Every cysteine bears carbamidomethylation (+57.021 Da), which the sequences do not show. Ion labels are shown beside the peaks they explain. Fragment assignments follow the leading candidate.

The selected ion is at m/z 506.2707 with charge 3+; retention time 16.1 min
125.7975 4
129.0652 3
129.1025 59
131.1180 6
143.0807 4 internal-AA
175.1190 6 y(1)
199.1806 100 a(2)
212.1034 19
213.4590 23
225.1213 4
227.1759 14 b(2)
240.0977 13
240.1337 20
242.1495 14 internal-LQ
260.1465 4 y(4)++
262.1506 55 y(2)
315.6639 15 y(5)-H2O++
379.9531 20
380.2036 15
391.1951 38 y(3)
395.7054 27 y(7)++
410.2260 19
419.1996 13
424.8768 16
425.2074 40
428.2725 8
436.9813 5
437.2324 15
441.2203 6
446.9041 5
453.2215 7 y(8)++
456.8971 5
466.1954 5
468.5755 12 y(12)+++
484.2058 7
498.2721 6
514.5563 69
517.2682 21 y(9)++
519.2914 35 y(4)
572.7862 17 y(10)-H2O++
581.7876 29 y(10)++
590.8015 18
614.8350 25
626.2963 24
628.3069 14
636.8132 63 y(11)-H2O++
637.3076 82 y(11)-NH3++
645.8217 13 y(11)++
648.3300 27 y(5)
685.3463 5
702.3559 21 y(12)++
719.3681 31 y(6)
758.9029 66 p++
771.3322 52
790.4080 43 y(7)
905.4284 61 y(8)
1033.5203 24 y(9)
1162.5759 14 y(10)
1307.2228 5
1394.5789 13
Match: LLQEKDAAEKESR (confidence 99%)
Molecular formula: C63H109N19O24
Error: +0.6 ppm
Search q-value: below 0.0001
Order taken from the database: none

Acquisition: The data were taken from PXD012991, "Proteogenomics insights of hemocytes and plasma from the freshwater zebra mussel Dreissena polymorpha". Sample from Dreissena polymorpha. Enzymatic digestion was performed using trypsin. The data come from Q Exactive.